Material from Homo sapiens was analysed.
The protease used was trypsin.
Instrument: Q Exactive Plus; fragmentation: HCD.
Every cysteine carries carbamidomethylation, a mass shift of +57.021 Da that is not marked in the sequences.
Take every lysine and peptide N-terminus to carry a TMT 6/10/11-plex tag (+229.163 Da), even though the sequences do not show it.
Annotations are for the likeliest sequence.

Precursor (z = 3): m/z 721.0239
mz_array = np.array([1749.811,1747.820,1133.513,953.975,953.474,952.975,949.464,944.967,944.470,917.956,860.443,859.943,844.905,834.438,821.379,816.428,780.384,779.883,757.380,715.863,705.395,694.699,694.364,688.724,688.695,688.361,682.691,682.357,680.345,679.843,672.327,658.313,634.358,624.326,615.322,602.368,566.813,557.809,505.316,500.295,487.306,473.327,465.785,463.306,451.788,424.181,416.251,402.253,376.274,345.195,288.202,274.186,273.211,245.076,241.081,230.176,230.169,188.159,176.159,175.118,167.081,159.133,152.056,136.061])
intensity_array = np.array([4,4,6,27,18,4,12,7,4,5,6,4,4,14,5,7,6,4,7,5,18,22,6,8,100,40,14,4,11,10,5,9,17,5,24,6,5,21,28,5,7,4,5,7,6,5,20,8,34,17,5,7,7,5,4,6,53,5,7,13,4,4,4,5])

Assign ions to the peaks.
y1 +K at 376.274, y2 +E at 505.316, y3 +E at 634.358, y4 +A at 705.395, y5 +E at 834.438, y6 +D at 949.464, b1 +D at 345.195, b3^2 +KE at 416.251, b4^2 +V at 465.785, y2-18 at 487.306, y5-18 at 816.428, y8-98 at 1133.513, y11-98^2 at 859.943, b5-98^2 at 500.295, b6-98^2 at 557.809, b7-98^2 at 615.322, b8-98^2 at 679.843, b10-98^2 at 779.883, precursor-98^3 at 688.361, tag ion at 230.169, b8-98^2+i at 680.345, b10-98^2+i at 780.384, y11-98^2+i at 860.443

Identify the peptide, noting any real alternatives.
1. DKEVS[+79.9663]DDEAEEK | near certain

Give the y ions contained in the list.
y1, y2, y3, y4, y5 and y6.

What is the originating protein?
Heat shock protein HSP 90-alpha (HSP90AA1, P07900), residues 227 to 238.